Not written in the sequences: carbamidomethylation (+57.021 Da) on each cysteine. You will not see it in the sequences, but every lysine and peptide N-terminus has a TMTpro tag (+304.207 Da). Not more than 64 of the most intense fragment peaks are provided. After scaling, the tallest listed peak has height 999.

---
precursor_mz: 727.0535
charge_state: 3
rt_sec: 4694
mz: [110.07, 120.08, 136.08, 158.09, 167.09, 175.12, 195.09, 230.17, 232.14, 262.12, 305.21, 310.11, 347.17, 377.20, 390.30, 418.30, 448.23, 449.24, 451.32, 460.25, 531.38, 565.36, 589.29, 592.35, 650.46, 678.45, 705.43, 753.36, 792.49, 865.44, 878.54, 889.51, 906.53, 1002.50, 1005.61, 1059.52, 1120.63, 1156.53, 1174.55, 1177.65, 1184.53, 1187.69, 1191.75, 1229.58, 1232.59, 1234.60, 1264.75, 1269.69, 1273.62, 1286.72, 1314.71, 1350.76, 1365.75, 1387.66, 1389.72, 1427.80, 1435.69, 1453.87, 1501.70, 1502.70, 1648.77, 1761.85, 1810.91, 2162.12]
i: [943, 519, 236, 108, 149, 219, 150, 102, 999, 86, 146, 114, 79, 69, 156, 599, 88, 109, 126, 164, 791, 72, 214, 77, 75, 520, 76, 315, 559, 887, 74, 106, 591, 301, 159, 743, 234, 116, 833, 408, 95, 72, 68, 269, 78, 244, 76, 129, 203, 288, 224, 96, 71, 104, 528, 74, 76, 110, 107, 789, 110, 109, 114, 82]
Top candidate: ILFNNVDGHLYELDGR (99%)
Modified residues: only the fixed ones; Molecular formula: C92[13C]7H152N24[15N]2O29; Calculated mass: 2178.1394 Da; Bond coverage: 15 of 15; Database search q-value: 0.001; From protein: Ubiquitin carboxyl-terminal hydrolase isozyme L1 (Uchl1, Q00981); Location: 163-178; Organism: Rattus norvegicus; Observed mass: 2178.139 Da; Cleavage: one end was not made by the enzyme
Peak assignments: 175.12 (y1) | 232.14 (y2) | 347.17 (y3) | 460.25 (y4) | 589.29 (y5) | 865.44 (y7) | 1002.50 (y8) | 1059.52 (y9) | 1174.55 (y10) | 1273.62 (y11) | 1387.66 (y12) | 1501.70 (y13) | 1648.77 (y14) | 1761.85 (y15) | 418.30 (b1) | 531.38 (b2) | 678.45 (b3) | 792.49 (b4) | 906.53 (b5) | 1005.61 (b6) | 1120.63 (b7) | 1177.65 (b8) | 1314.71 (b9) | 1427.80 (b10) | 158.09 (y1-NH3) | 1156.53 (y10-H2O) | 889.51 (b5-NH3) | 390.30 (a1) | 650.46 (a3) | 878.54 (a5) | 1286.72 (a9) | 167.09 (internal-GH-CO) | 195.09 (internal-GH) | 262.12 (internal-FN) | 310.11 (internal-DGH) | 110.07 (immonium H) | 120.08 (immonium F) | 136.08 (immonium Y) | 305.21 (whole tag)

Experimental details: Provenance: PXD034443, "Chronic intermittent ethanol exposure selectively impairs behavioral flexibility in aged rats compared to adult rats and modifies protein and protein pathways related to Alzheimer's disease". Species sampled: Rattus norvegicus. The sample: material: hippocampus; time: young adult (8 weeks old at start); tmt mix: ethanol gavage and water gavage rats; fraction: 14. Peptides were produced with trypsin as the protease. The data come from Q Exactive HF.